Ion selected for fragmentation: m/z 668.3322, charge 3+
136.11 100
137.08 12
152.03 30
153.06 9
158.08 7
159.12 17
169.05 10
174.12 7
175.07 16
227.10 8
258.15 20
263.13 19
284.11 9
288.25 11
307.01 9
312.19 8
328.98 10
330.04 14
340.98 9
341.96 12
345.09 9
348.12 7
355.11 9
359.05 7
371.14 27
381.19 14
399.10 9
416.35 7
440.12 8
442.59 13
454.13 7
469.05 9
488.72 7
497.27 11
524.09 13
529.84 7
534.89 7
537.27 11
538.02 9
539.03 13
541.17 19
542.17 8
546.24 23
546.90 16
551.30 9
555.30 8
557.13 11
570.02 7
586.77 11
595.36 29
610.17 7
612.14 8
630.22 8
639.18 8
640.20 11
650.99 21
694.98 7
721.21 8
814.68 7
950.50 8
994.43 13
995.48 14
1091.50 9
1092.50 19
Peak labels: 175.07 y(1); 639.18 y(5); 995.48 y(9); 1092.50 y(10); 546.90 y(10)(2+); 595.36 y(11)(2+); 159.12 b(2); 258.15 b(3); 630.22 b(7); 158.08 y(1)-NH3; 440.12 y(4)-H3PO4; 555.30 b(6)-H2O; 371.14 y(3) or b(4)
Suggested sequence: SAVLDSGLAPPGEAVTS[Phospho]PVR
Confidence: confident
Molecular formula: C83H140N23O32P | Calculated monoisotopic mass: 2001.9772 Da | Mass error: -1.2 ppm | Organism: Mus musculus | Order taken from the database: S1-A2, L4-G7, L8-A9, G12-V15, T16-V19

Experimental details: Organism: Mus musculus. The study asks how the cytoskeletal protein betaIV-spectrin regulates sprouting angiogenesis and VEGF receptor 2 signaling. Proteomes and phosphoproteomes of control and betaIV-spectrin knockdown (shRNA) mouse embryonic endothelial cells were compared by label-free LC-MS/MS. The sample: material: endothelial cells; extract: phosphopeptide enrichment, TiO2. These spectra were measured on Orbitrap Fusion Lumos. The fragment scans are low resolution (about ±0.5 m/z).